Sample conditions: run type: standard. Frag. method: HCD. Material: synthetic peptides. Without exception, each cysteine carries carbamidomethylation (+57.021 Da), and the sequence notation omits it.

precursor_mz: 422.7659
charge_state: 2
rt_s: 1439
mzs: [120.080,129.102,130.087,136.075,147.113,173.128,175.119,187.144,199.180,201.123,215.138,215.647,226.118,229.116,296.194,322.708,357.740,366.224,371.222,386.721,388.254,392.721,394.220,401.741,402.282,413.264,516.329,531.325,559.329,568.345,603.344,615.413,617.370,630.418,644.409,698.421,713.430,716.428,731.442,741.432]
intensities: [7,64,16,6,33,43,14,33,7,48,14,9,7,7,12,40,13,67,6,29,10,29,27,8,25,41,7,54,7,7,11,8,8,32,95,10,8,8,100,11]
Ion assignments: 147.11: y1 | 402.28: y3 | 531.33: y4 | 644.41: y5 | 322.71: y5 2+ | 731.44: y6 | 366.22: y6 2+ | 201.12: b2 | 698.42: b6 | 129.10: y1-H2O | 130.09: y1-NH3 | 713.43: y6-H2O | 296.19: b3-H2O | 173.13: a2 | 229.12: internal-EV
Candidate: LSLEVRK
Est. probability: 0.99
Precursor error: -0.7 ppm
Bond coverage: 5 of 6